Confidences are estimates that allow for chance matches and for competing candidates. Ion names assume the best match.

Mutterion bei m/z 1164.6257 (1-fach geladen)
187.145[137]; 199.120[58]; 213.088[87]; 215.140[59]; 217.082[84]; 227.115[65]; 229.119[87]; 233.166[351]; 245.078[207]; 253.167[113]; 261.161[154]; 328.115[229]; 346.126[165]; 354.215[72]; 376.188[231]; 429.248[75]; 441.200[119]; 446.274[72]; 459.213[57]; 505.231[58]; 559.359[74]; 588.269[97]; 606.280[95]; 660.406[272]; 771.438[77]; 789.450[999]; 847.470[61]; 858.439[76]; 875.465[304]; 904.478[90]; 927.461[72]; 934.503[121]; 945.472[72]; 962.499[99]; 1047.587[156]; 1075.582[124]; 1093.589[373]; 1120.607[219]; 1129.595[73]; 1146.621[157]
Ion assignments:
446.274: y4
559.359: y5 +L
660.406: y6 +T
789.450: y7 +E
904.478: y8 +D
261.161: b2 +FL
376.188: b3 +D
505.231: b4 +E
606.280: b5 +T
875.465: b7 +LR
962.499: b8 +S
1075.582: b9 +L
771.438: y7-H2O
588.269: b5-H2O
858.439: b7-NH3
945.472: b8-NH3
233.166: a2
847.470: a7
934.503: a8
1047.587: a9
1146.621: precursor-H2O
187.145: int TL-CO
215.140: int TL
217.082: int DE-CO
229.119: int LD
245.078: int DE
328.115: int DET-H2O
346.126: int DET
459.213: int LDET
Possible peptides:
- FLDETLRSLA, probability 0.99
Mods: none; Formula: C52H85N13O17; Calculated monoisotopic mass: 1163.6186 Da; Matched intensity: 78%; Bonds covered: 8 of 9; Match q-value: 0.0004; Protein: GDNF family receptor alpha-2 (GFRA2, O00451); Residues: 12-21

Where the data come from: The biological material was derived from Homo sapiens. Recorded for this sample: run type: fraction series; strain: SK-N-MC expressing HLA-A*02:01; material: cells; health: Ewing sarcoma; treatment: untreated; extract: HLA class I peptides (bb7.2 immunoprecipitation); fraction: 5. Prep note: protease digestion skipped. Acquisition instrument: Orbitrap Fusion.